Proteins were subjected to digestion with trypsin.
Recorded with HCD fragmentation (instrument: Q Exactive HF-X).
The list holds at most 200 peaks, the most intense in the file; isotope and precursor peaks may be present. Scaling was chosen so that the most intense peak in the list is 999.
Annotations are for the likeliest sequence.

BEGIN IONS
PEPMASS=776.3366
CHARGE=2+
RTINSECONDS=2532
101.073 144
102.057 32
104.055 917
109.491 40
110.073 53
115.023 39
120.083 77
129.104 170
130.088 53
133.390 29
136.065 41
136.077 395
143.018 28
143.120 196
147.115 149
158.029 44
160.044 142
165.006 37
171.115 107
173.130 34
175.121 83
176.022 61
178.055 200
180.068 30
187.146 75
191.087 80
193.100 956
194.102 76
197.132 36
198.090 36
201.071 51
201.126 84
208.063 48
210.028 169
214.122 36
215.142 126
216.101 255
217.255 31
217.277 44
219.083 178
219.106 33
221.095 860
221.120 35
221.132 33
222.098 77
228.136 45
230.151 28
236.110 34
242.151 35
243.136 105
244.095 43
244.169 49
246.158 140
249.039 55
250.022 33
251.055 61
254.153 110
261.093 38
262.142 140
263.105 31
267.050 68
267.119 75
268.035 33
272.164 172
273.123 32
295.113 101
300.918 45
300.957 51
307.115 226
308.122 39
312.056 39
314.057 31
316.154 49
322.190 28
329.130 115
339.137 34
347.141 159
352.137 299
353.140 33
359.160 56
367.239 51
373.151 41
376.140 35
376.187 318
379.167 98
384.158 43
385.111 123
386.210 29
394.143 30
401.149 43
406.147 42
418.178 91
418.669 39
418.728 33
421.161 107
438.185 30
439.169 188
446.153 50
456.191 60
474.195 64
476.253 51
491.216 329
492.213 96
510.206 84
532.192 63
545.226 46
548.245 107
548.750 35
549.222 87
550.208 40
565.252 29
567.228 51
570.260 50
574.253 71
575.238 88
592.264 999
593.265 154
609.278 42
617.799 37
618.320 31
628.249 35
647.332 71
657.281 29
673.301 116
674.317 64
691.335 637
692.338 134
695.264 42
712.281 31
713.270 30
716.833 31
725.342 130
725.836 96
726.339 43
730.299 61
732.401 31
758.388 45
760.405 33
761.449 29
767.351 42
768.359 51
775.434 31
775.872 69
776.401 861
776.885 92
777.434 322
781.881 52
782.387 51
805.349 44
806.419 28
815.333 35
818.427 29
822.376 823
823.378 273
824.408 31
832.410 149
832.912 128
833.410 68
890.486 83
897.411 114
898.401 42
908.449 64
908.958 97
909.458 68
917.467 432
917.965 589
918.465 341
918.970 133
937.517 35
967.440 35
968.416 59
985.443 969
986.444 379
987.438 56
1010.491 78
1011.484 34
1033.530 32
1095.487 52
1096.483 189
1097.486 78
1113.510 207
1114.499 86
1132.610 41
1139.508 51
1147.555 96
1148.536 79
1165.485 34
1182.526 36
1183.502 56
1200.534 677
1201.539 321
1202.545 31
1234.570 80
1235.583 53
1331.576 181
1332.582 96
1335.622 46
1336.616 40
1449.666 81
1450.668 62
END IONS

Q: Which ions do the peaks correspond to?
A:
  101.073 imm(Q)
  104.055 imm(M)
  129.104 y1-H2O
  130.088 y1-NH3
  136.077 imm(Y)
  147.115 y1
  173.130 VT-CO internal
  191.087 MS-CO internal
  193.100 a2
  194.102 a2+i
  198.090 SQ-H2O internal
  201.071 MS-H2O internal
  201.126 VT internal
  216.101 SQ internal
  219.083 MS internal
  221.095 b2
  222.098 b2+i
  262.142 y2
  267.119 YM-CO internal
  295.113 YM internal
  316.154 VTD internal
  329.130 MSQ-H2O internal
  347.141 MSQ internal
  352.137 b3
  353.140 b3+i
  359.160 y3-NH3
  376.187 y3
  379.167 SQY internal
  421.161 b4-H2O
  439.169 b4
  491.216 y4
  510.206 YMSQ internal
  548.245 y9-H2O²⁺
  548.750 y9-H2O²⁺+i
  549.222 b5-H2O
  550.208 b5-NH3
  567.228 b5
  574.253 y5-H2O
  575.238 y5-NH3
  592.264 y5
  593.265 y5+i
  657.281 y11-H2O²⁺
  691.335 y6
  692.338 y6+i
  712.281 b6-H2O
  713.270 b6-NH3
  730.299 b6
  805.349 y7-NH3
  822.376 y7
  823.378 y7+i
  968.416 y8-NH3
  985.443 y8
  986.444 y8+i
  1095.487 y9-H2O
  1096.483 y9-NH3
  1097.486 y9-NH3+i
  1113.510 y9
  1182.526 y10-H2O
  1183.502 y10-NH3
  1200.534 y10
  1201.539 y10+i
  1202.545 y10+2i
  1331.576 y11
  1332.582 y11+i

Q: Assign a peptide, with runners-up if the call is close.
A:
1) GYMSQYMVTDNDK - 0.99

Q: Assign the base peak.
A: You are looking at y5 at m/z 592.264, which corresponds to the last 5 residues (TDNDK), charge 1+.

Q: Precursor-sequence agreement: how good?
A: Calc. m/z 776.3263, error +13.2 ppm.

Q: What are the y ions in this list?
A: y1, y2, y3, y4, y5, y6, y7, y8, y9, y10 and y11.